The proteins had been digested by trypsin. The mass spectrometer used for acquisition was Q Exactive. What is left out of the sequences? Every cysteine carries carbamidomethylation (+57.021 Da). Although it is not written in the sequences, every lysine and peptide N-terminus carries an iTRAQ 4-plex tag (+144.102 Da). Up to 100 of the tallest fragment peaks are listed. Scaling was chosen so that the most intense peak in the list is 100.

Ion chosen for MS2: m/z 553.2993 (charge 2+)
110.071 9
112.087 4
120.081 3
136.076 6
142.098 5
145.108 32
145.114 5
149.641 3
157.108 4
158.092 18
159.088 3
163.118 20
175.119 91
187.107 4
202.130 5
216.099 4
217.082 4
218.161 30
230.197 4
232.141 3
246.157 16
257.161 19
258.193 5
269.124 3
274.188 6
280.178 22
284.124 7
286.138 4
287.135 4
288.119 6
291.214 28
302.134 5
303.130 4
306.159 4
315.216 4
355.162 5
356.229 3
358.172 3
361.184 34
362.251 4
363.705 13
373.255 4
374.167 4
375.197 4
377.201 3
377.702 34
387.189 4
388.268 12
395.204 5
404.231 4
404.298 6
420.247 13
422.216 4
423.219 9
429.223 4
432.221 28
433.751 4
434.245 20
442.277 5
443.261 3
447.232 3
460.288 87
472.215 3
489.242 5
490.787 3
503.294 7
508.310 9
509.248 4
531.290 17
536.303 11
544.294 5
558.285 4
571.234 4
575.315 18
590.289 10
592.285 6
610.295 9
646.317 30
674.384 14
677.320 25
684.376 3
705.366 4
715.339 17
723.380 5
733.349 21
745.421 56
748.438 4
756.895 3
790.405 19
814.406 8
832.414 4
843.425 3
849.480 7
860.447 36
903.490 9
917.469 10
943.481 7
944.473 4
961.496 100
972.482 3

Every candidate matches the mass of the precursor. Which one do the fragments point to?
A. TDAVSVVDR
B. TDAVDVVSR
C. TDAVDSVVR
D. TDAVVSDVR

C, sequence TDAVDSVVR. In terms of matched b and y ions, the counts are 9 for A, 11 for B, 15 for C and 11 for D.

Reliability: 99%
Marked peaks:
175.12 y1
274.19 y2
373.26 y3
460.29 y4
575.32 y5
674.38 y6
745.42 y7
860.45 y8
246.16 b1
361.18 b2
432.22 b3
531.29 b4
646.32 b5
733.35 b6
832.41 b7
157.11 y1-H2O
158.09 y1-NH3
257.16 y2-NH3
356.23 y3-NH3
442.28 y4-H2O
443.26 y4-NH3
558.29 y5-NH3
843.43 y8-NH3
422.22 y8-NH3 2+
715.34 b6-H2O
814.41 b7-H2O
218.16 a1
404.23 a3
503.29 a4
544.29 precursor-H2O 2+
187.11 internal SV
284.12 internal VDS-H2O
286.14 internal DAV
302.13 internal VDS
112.09 immonium R-NH3
145.11 whole tag